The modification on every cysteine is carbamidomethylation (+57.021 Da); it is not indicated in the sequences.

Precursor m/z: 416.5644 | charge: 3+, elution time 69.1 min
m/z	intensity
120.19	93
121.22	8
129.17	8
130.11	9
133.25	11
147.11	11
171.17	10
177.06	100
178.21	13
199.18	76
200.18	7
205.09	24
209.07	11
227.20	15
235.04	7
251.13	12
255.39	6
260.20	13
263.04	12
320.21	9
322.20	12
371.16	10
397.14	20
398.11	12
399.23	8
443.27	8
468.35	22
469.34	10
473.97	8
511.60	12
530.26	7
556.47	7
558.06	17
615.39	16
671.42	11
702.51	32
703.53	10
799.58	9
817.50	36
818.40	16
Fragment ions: {"147.11": "y1", "260.20": "y2", "397.14": "y3", "468.35": "y4", "615.39": "y5", "702.51": "y6", "817.50": "y7", "322.20": "y8(3+)", "511.60": "y9(2+)", "227.20": "b2", "129.17": "y1-18", "130.11": "y1-17", "473.97": "y8-18(2+)", "199.18": "a2", "120.19": "immonium F", "703.53": "y6+i", "818.40": "y7+i"}
Rank 1: LLGFDSFAHLK [99%]
Modifications: none; Precursor error: +0.3 ppm; Neutral mass: 1246.671 Da; Order not shown by the fragments: none

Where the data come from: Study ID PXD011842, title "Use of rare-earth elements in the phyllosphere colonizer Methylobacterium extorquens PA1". The biological material was derived from Methylorubrum extorquens PA1. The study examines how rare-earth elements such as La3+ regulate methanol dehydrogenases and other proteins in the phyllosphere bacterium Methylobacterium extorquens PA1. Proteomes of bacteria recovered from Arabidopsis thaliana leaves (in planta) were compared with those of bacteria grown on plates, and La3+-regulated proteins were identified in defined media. Digestion: trypsin. These are HCD spectra acquired on Orbitrap Fusion. MS2 resolution: low (0.5 m/z tolerance).